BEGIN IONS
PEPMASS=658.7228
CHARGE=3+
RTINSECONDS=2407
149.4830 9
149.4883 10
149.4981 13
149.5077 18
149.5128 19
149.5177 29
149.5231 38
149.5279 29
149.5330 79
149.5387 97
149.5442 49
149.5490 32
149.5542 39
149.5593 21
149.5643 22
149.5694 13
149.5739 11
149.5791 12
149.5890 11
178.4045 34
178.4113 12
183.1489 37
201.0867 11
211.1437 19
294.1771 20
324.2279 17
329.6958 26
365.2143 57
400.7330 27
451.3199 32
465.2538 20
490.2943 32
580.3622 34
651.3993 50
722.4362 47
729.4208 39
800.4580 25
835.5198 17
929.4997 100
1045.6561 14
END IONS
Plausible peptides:
  (tmtpro)-AGGPAAAEPLLAAEK(tmtpro), probability 0.99
Chemical formula: C76[13C]14H150N18[15N]4O26
Theoretical neutral mass: 1973.1443 Da
Precursor error: +1.2 ppm
Cleavages seen: 9 of 14
Protein: Vesicle transport protein SFT2C (SFT2D3, Q587I9)
Protein positions: 17-31
Protein's organism: Homo sapiens
Precursor neutral mass: 1973.147 Da
Order not fixed by the main ion series: A1-G3, P4-A6, P9-L10
Peak labels: {"y1 +K(tmtpro)": 451.32, "y2 +E": 580.36, "y3 +A": 651.40, "y4 +A": 722.44, "y5 +L": 835.52, "y7 +PL": 1045.66, "b3 +(tmtpro)-AGG": 490.29, "b6 +PAA": 729.42, "b7 +A": 800.46, "b8 +E": 929.50, "internal PLL": 324.23}

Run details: Organism of origin: Homo sapiens. The protease here was trypsin. For these measurements the instrument was Orbitrap Fusion Lumos and fragmentation was done by HCD.